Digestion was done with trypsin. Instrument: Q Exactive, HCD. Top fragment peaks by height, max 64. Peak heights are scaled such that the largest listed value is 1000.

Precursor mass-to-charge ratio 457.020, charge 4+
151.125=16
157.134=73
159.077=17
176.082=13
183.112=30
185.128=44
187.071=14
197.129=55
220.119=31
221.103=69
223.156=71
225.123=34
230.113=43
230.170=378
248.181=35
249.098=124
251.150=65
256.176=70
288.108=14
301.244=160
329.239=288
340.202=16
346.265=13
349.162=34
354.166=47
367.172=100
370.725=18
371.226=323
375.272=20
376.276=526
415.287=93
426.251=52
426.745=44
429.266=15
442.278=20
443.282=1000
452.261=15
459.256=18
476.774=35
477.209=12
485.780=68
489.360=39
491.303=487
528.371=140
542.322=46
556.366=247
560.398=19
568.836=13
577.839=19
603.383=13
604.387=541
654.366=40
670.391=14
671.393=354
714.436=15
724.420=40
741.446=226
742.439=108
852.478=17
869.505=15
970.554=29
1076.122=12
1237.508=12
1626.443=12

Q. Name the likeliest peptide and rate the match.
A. [+229.1629]-VNLDALTQHLDK[+229.1629]
Match confidence: almost certain

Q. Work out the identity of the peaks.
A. {"157.134": "internal AL-CO", "159.077": "internal DA-CO", "185.128": "internal AL", "187.071": "internal DA", "223.156": "internal HL-CO", "230.113": "internal TQ", "230.170": "whole tag", "251.150": "internal HL", "301.244": "a1", "329.239": "b1", "349.162": "internal TQH-H2O", "367.172": "internal TQH", "371.226": "y4++", "376.276": "y1", "415.287": "a2", "426.251": "b2-NH3", "426.745": "y5-NH3++", "443.282": "b2", "476.774": "y6-H2O++", "485.780": "y6++", "491.303": "y2", "528.371": "a3", "542.322": "y7++", "556.366": "b3", "568.836": "y8-H2O++", "577.839": "y8++", "604.387": "y3", "654.366": "b4-NH3", "671.393": "b4", "724.420": "b5-H2O", "741.446": "y4", "852.478": "y5-NH3", "869.505": "y5", "970.554": "y6"}

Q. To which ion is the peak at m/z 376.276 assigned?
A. At m/z 376.276: y1, corresponding to the last residue (K), charge 1+.